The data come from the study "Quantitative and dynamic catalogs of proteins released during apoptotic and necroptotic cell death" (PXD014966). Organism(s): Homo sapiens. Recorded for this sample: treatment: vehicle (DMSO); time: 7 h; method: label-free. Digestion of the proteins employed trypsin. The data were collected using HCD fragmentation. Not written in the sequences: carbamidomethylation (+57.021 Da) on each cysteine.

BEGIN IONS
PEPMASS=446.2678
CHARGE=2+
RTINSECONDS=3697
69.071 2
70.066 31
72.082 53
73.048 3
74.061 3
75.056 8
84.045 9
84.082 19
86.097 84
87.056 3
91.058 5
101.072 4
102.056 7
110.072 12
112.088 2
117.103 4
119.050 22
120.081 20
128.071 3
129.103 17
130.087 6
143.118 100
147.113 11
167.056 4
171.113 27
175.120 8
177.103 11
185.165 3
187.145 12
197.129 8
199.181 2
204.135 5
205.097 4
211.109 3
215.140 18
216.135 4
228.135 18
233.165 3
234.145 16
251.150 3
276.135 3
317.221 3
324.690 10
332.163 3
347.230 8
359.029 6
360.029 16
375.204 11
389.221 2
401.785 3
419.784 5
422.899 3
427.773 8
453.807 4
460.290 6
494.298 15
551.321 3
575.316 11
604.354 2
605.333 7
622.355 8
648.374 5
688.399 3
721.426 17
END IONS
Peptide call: IGGISGIFK 0.60; another sequence or form 0.40
Precursor neutral mass: 890.521 Da
Peaks accounted for: {"143.118": "a2", "86.097": "Imm-L/I", "171.113": "b2", "120.081": "Imm-F", "84.082": "Imm-K-NH3", "228.135": "b3", "721.426": "y7", "129.103": "y1-H2O", "147.113": "y1", "130.087": "y1-NH3", "551.321": "y5"}